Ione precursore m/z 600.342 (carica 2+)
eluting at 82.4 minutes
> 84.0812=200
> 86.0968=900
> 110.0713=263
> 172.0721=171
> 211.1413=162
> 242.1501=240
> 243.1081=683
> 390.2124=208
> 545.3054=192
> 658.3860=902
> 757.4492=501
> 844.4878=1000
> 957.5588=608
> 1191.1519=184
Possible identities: {"NGAISVIAVAER": 0.99}
PTMs: none
Chemical formula: C51H90N16O17
Calculated mass: 1198.6670 Da
Explained intensity: 84%
Bonds covered: 6 of 11
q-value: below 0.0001
Observed mass: 1198.669 Da
Stretches of unproven order: N1-G2, A8-R12
Assignments: Imm-L/I 86.0968, b2 172.0721, int GAI 242.1501, b3 243.1081, y5 545.3054, y6 658.3860, y7 757.4492, y8 844.4878, y9 957.5588

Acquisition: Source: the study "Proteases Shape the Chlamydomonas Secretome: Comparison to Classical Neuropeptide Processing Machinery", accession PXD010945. The sample analysed here came from Chlamydomonas reinhardtii. The sample: material: soluble secretome of mating gametes; extract: SDS-PAGE gel slice, tryptic digest. Digestion of the proteins employed trypsin. These spectra were measured on Orbitrap Fusion.